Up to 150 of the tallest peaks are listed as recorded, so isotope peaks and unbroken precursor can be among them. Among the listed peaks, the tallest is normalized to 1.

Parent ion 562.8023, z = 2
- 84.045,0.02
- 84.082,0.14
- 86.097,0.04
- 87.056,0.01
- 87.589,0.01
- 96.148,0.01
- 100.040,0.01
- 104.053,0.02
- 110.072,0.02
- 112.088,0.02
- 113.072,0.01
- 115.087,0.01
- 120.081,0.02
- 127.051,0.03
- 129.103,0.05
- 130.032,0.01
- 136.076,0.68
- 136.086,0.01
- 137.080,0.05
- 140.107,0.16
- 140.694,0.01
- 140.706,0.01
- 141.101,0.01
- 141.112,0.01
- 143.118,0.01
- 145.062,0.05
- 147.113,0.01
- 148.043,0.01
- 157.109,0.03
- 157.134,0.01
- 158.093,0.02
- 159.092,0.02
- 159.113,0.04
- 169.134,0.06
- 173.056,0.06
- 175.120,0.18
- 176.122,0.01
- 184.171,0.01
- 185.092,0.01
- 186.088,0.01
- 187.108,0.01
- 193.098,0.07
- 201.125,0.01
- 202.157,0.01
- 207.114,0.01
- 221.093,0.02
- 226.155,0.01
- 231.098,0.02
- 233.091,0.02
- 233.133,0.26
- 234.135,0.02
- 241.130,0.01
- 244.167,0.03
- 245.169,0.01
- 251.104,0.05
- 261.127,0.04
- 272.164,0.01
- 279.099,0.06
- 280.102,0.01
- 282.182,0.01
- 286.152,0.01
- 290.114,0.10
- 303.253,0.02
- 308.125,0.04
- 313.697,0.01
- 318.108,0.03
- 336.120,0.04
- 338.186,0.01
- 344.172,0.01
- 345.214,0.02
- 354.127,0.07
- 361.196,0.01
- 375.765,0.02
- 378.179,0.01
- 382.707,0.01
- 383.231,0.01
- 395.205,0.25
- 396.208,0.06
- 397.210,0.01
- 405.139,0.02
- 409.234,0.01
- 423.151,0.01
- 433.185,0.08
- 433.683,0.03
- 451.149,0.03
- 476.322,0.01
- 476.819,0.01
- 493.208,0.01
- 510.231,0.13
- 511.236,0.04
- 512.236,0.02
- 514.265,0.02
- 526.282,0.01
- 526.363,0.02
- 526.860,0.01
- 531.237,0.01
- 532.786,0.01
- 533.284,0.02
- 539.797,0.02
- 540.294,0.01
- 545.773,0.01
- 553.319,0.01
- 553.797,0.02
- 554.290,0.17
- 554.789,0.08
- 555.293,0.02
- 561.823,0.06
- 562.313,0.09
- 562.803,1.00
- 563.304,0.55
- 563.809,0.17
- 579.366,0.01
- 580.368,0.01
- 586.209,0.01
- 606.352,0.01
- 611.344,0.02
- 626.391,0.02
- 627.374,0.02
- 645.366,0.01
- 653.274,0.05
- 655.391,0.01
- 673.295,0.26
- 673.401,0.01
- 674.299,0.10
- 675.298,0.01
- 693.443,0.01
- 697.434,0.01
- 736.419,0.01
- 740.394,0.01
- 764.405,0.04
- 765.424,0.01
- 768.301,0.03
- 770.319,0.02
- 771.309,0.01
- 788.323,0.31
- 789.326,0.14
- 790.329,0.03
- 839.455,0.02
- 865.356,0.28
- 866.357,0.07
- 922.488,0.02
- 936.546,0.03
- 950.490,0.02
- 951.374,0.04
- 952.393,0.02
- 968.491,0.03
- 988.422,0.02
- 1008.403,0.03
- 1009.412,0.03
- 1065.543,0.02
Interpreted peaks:
| m/z | ion |
|---|---|
| 175.120 | y1 |
| 361.196 | y2 |
| 611.344 | y4 |
| 740.394 | y5 |
| 839.455 | y6 |
| 968.491 | y7 |
| 286.152 | b2 |
| 514.265 | b4 |
| 764.405 | b6 |
| 382.707 | b6++ |
| 950.490 | b7 |
| 157.109 | y1-H2O |
| 158.093 | y1-NH3 |
| 344.172 | y2-NH3 |
| 922.488 | a7 |
| 553.797 | parent-H2O++ |
| 554.290 | parent-NH3++ |
| 562.803 | parent++ |
| 84.045 | E-H2O immonium |
| 86.097 | L/I immonium |
| 110.072 | H immonium |
| 112.088 | R-NH3 immonium |
| 159.092 | W immonium |
| 176.122 | y1 M+1 |
| 554.789 | parent-NH3++ M+1 |
| 555.293 | parent-NH3++ M+2 |
| 563.304 | parent++ M+1 |
| 563.809 | parent++ M+2 |
Suggested sequence: REVELHWR
Conf.: good, 90%
Also possible: none
Molecular formula: C50H77N17O13
Error: +1.2 ppm
Explained intensity: 33%
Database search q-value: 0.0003
Protein: MAP kinase-activated protein kinase 2 (MAPKAPK2, P49137)
Protein positions: 103-110
Taxon: Homo sapiens
Observed mass: 1123.590 Da
Order not shown by the fragments: L5-H6
Probably mixed in: DGYDYDGYR [z=2] - b2 173.056, b3 336.120, y2 338.186, y3 395.205, b4 451.149, y4 510.231, y5 673.295, y6 788.323, y8 1008.403

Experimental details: The sample analysed here came from Homo sapiens. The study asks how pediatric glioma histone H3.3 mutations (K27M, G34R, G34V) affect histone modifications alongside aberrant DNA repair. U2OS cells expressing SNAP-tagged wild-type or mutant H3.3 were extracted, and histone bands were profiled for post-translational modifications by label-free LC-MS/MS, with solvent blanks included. Recorded for this sample: strain: U2OS; material: cells (histone gel bands from total extract). Protein cleavage by trypsin. Instrument: Q Exactive HF; fragmentation: HCD.